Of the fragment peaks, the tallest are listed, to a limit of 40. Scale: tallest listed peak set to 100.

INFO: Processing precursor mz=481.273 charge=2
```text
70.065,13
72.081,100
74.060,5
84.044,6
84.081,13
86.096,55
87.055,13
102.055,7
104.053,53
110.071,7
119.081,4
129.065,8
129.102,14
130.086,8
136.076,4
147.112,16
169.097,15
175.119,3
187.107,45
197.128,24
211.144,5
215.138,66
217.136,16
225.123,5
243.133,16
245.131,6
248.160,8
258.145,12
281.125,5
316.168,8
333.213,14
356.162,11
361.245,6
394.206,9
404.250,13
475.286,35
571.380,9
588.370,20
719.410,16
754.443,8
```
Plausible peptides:
  EIMLAAK[Carboxymethyl]K	moderate, 75%
  something else	very weak, 25%
Precursor neutral mass: 960.531 Da
Peak assignments: 84.044 [imm. E-H2O], 84.081 [imm. K-NH3], 86.096 [imm. L/I], 102.055 [a1], 104.053 [imm. M], 129.102 [y1-H2O], 130.086 [y1-NH3], 147.112 [y1], 215.138 [a2], 217.136 [internal IM-CO], 225.123 [b2-H2O], 243.133 [b2], 245.131 [internal IM], 258.145 [internal AK[Carboxymethyl]], 316.168 [internal MLA], 333.213 [y2], 356.162 [b3-H2O], 404.250 [y3], 475.286 [y4], 588.370 [y5], 719.410 [y6]

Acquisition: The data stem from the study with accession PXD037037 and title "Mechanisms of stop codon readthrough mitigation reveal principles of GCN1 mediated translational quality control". Organisms in this study: Caenorhabditis elegans and Homo sapiens. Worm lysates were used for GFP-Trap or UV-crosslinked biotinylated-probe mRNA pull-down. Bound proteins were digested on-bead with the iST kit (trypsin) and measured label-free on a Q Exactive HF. The sample was digested using trypsin. Recorded with HCD fragmentation (instrument: Q Exactive HF).